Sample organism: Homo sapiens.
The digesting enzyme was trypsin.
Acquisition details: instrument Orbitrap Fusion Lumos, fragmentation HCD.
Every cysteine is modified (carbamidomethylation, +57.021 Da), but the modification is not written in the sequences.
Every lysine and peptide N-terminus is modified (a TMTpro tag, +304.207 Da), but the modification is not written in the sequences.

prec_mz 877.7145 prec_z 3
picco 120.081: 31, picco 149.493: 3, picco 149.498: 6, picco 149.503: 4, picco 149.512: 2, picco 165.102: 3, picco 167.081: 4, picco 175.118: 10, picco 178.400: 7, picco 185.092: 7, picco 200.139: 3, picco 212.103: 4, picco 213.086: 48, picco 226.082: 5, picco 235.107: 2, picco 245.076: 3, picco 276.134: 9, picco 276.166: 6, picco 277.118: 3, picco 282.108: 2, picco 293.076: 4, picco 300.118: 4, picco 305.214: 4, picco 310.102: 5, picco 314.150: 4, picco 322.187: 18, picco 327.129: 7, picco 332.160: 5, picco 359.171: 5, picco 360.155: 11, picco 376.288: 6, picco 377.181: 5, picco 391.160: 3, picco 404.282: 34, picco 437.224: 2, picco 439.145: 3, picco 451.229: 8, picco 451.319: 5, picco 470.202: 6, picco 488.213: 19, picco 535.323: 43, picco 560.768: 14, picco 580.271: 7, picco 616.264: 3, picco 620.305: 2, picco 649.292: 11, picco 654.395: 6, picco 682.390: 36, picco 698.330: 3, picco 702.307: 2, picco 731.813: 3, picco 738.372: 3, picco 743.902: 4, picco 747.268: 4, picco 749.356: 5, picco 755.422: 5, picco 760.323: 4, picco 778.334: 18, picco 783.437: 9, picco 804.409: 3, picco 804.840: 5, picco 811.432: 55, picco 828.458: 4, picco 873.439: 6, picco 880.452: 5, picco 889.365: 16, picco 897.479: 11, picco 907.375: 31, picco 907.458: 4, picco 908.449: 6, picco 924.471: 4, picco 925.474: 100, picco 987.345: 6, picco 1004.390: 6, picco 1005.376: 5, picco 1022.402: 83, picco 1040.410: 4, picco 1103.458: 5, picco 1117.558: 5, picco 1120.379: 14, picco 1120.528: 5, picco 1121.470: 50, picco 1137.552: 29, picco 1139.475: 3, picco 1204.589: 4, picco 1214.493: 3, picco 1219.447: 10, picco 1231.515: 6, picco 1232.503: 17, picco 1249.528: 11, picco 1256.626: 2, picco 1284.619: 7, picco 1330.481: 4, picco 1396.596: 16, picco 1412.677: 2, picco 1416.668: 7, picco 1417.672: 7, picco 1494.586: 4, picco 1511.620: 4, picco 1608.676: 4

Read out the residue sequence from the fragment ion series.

The precursor's neutral mass is 2630.122 Da, given m/z 877.7145 and charge 3+.

In the y series, reading runs from the C-terminus and begins at water plus a proton (19.018):
y1 175.118: +156.100 = R
y2 322.187: +147.069 = F
y3 451.229: +129.042 = E
y4 580.271: +129.042 = E
y5 747.268: +166.997 = S(+79.97)
y(n) 1120.379: +373.111 = an unread stretch
y(n) 1219.447: +99.068 = V
y(n) 1494.586: +275.139 = a gap that may be F + Q (this step gives no order)
Between the last y ion and the whole peptide (MH+): 1136.54 = an unread stretch

b series (read from the N-terminus; start 1.007, a proton):
b1 404.282: +403.275 = V with the terminal +304.21
b2 535.323: +131.041 = M
b3 682.390: +147.067 = F
b4 811.432: +129.042 = E
b5 925.474: +114.042 = N
b7 1137.552: +212.078 = a gap that may be D + P (this step gives no order)
b8 1284.619: +147.067 = F
b9 1412.677: +128.058 = Q

Sequence with mass gaps: VMFEN[212.078]FQV[373.111]S[Phospho]EEFR.

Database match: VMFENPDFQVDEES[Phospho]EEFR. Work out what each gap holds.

PD accounts for the 212.078 gap (calc. 212.080).
DEE accounts for the 373.111 gap (calc. 373.112).
Its calculated mass is 2630.121 Da, and the precursor gives 2630.122.

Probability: 99%
Ion assignments:
  925.474 b5
  1022.402 y8-H3PO4
  811.432 b4
  1121.470 y9-H3PO4
  213.086 int. PD
  535.323 b2
  682.390 b3
  404.282 b1
  120.081 F immonium
  907.375 y7-H3PO4
  1137.552 b7
  488.213 int. FENP
  778.334 y6-H3PO4
  322.187 y2
  1396.596 y11-H3PO4
  1120.379 y8
  1249.528 y10-H3PO4
  649.292 y5-H3PO4
  897.479 a5
  360.155 int. PDF
  1219.447 y9
  175.118 y1
  276.134 int. FQ
  783.437 a4
  451.229 y3
  1284.619 b8
  327.129 int. NPD
  185.092 int. PD-CO
  580.271 y4
  654.395 a3
  987.345 y7-H2O
  908.449 b5-NH3
  376.288 a1
  1120.528 b7-NH3
  804.840 y13-H3PO4^2+
  1511.620 y12-H3PO4
  1494.586 y11
  212.103 int. NP
  1608.676 y13-H3PO4
  1330.481 y10-NH3
  907.458 b5-H2O
  305.214 whole tag
  747.268 y5
  391.160 int. FEN
  277.118 int. FE
  245.076 int. DE
  702.307 int. PDFQVD
  1256.626 a8
  1412.677 b9